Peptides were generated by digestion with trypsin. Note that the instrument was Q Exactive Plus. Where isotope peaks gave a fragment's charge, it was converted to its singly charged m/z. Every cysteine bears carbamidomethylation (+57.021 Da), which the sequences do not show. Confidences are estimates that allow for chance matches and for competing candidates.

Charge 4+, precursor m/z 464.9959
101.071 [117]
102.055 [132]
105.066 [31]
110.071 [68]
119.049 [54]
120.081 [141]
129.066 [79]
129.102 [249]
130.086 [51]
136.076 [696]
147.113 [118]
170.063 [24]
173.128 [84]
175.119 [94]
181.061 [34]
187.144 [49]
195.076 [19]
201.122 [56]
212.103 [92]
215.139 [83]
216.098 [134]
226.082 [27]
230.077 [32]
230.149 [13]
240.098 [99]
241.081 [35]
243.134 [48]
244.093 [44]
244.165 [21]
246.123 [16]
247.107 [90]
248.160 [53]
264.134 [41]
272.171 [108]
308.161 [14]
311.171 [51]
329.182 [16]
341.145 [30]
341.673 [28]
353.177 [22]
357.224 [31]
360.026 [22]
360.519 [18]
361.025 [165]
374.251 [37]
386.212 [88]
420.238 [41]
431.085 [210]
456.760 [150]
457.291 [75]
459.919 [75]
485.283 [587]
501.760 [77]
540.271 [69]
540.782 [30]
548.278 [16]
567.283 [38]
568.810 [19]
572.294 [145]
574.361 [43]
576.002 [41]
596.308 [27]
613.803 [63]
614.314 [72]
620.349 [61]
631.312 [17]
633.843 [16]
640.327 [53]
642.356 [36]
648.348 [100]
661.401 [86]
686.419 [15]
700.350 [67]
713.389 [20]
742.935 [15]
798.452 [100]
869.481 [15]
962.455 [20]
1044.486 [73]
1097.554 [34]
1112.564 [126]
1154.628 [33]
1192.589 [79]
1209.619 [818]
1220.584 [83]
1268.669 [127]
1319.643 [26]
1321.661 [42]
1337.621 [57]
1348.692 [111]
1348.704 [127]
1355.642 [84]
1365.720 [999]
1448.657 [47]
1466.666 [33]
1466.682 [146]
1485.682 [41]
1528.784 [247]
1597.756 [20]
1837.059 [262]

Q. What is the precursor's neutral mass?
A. First m/z − 1.00728, then × 4: 1855.954 Da.

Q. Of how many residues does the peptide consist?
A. 16 amino acid residues.

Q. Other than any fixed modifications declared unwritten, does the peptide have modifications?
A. No, none.

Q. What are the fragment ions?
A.
imm(Q)	101.071
imm(E)	102.055
imm(H)	110.071
y1-H2O+	129.102
y1-NH3+	130.086
imm(Y)	136.076
y1+	147.113
y4-NH3++	201.122
y2-H2O+	230.149
y2+	248.160
internal LSQ-H2O	311.171
internal LSQ	329.182
internal PNE	341.145
b3+	357.224
a4+	457.291
b4+	485.283
y10-NH3++	548.278
y11-H2O++	596.308
a5+	620.349
y6+	642.356
b5+	648.348
y8+	869.481
y10+	1112.564
y11-NH3+	1192.589
y11+	1209.619

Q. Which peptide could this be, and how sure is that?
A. RLSQYPNENLHSAVTK, probability 0.99

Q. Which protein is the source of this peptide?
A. von Willebrand factor A domain-containing protein 8 (VWA8, A3KMH1), residues 668 to 683.

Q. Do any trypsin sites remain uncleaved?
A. Count: 1. Location: after R1.

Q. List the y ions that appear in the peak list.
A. y1, y2, y6, y8, y10 and y11.

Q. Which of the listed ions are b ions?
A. b3, b4 and b5.